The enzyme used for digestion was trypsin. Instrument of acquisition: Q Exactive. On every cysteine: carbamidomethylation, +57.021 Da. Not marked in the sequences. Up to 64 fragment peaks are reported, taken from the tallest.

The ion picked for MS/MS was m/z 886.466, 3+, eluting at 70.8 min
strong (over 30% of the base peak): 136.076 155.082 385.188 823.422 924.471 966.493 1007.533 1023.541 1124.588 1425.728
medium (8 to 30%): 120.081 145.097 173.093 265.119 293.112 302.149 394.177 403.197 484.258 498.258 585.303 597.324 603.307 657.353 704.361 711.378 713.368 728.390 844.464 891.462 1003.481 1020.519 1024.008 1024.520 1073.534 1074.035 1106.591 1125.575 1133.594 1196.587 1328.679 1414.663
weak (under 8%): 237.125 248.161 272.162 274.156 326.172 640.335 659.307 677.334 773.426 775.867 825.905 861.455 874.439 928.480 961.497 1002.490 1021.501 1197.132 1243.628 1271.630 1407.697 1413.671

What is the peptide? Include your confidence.
* TAVTANVAYELVPGFTVTPEVSYTK [almost certain, 99%]

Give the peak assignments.
  120.081 imm(F)
  136.076 imm(Y)
  145.097 a2+
  155.082 b2-H2O+
  173.093 b2+
  237.125 int(YT-CO)
  248.161 y2+
  265.119 int(YT)
  272.162 b3+
  293.112 int(YE)
  302.149 int(PGF)
  326.172 int(PEV)
  403.197 int(PGFT)
  498.258 y4+
  597.324 y5+
  640.335 b7-NH3+
  657.353 b7+
  704.361 y13-H2O++
  711.378 b8-NH3+
  713.368 y13++
  728.390 b8+
  823.422 y7+
  874.439 b9-NH3+
  891.462 b9+
  924.471 y8+
  1002.490 b10-H2O+
  1003.481 b10-NH3+
  1023.541 y9+
  1124.588 y10+
  1133.594 b11+
  1328.679 y12+
  1425.728 y13+

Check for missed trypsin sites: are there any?
Missed cleavages: none.

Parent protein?
Porin Omp2b (omp2b, Q44619), residues 313 to 337.

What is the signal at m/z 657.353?
m/z 657.353 is due to b7+, that is, the first 7 residues (TAVTANV), charge 1+.